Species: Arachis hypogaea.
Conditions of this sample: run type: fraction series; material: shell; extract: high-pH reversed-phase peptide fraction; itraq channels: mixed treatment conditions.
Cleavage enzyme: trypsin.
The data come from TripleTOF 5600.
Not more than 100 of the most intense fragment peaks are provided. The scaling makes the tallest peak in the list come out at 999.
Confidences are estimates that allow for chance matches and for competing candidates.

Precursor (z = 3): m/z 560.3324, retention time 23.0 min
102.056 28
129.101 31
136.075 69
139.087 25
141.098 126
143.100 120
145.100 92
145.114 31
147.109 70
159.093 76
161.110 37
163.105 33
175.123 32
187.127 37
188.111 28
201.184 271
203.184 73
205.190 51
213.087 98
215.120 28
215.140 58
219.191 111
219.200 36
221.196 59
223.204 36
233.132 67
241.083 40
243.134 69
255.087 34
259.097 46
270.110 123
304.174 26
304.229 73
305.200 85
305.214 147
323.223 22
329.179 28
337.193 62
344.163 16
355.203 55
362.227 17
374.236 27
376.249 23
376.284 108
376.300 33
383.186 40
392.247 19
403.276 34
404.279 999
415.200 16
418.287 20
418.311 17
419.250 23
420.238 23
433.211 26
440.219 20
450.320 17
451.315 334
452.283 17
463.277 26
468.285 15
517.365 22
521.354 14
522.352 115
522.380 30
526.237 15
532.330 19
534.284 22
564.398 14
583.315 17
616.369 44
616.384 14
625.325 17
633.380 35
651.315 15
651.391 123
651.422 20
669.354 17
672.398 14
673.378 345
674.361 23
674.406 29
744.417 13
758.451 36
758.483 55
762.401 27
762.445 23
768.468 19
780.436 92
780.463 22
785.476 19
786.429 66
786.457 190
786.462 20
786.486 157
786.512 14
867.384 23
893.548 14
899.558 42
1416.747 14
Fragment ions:
451.315 → y1
522.352 → y2
651.391 → y3
780.436 → y4
404.279 → b1
673.378 → b4
786.462 → b5
633.380 → y3-H2O
376.284 → a1
270.110 → PDG internal
102.056 → imm. E
Sequence: (itraq8)-VPDGLLEEAK(itraq8), probability 0.99
Modifications: an iTRAQ 8-plex tag on the N-terminus and an iTRAQ 8-plex tag on K10
Theoretical neutral mass: 1677.9763 Da
Precursor mass error: -0.5 ppm
Cleavages seen: 7 of 9
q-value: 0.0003
Precursor neutral mass: 1677.975 Da
Stretches of unproven order: P2-G4